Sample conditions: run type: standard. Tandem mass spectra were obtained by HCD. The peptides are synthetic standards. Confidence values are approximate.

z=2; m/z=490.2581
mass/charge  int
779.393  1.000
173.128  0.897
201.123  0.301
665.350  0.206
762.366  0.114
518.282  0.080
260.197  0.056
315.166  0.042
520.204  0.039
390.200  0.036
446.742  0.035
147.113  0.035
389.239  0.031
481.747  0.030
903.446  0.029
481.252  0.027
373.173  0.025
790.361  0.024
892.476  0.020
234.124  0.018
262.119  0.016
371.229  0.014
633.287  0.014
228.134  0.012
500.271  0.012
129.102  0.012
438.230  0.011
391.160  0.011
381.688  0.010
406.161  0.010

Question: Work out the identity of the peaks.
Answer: y1 +K (147.11) | y2 +L (260.20) | y3 +E (389.24) | y4 +E (518.28) | y5 +F (665.35) | y6 +N (779.39) | y6^2 (390.20) | y7 +L (892.48) | y7^2 (446.74) | b2 +SL (201.12) | b3 +N (315.17) | y1-H2O (129.10) | y3-H2O (371.23) | y4-H2O (500.27) | y6-NH3 (762.37) | y6-NH3^2 (381.69) | y7-NH3^2 (438.23) | a2 (173.13) | prec-H2O^2 (481.25) | prec-NH3^2 (481.75) | int LN (228.13) | int NF-CO (234.12) | int NF (262.12) | int NFE (391.16) | int FEE (406.16) | int NFEE (520.20)

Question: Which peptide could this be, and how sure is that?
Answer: SLNFEELK (confidence 99%)

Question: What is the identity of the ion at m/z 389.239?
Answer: m/z 389.239, ion y3, the last 3 residues (ELK), charge 1+.

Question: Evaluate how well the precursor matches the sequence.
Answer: We calculate m/z 490.2584, so the error is -0.6 ppm.

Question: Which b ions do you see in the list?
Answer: b2 and b3.

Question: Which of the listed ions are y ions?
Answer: y1, y2, y3, y4, y5, y6 and y7.